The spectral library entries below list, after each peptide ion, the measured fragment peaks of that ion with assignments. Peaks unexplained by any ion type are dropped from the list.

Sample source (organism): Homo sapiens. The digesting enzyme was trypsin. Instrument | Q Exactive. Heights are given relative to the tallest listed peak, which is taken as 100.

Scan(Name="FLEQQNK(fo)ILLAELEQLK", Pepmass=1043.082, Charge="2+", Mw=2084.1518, ms2=[(147.113,8,"y1"),(215.138,8,"internal LE-CO"),(233.165,26,"a2"),(240.097,9,"internal EQ-H2O"),(242.150,5,"internal QL"),(243.109,5,"internal QN"),(243.133,13,"internal LE"),(258.108,10,"internal EQ"),(261.159,24,"b2"),(390.202,13,"b3"),(517.303,5,"y4"),(630.385,9,"y5"),(646.324,6,"b5"),(759.421,22,"y6"),(830.467,72,"y7"),(916.447,22,"b7"),(943.547,64,"y8"),(1056.639,100,"y9"),(1169.700,27,"y10"),(1325.816,6,"y11"),(1439.851,33,"y12"),(1567.884,5,"y13")])
Reliability: 0.90

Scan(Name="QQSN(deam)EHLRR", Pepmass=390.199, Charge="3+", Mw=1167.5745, ms2=[(175.118,23,"y1"),(239.113,6,"b2-H2O"),(240.096,14,"b2-NH3"),(404.215,4,"y6-H2O^2"),(427.275,6,"y3-NH3"),(441.169,11,"b4-H2O"),(447.729,7,"y7-H2O^2"),(520.766,4,"y8^2"),(564.334,5,"y4-NH3"),(570.215,4,"b5-H2O"),(581.359,38,"y4"),(710.401,100,"y5"),(808.403,11,"y6-NH3"),(825.428,62,"y6"),(895.437,8,"y7-NH3"),(912.460,100,"y7"),(1022.505,4,"y8-H2O"),(1023.492,38,"y8-NH3")])
Reliability: 0.99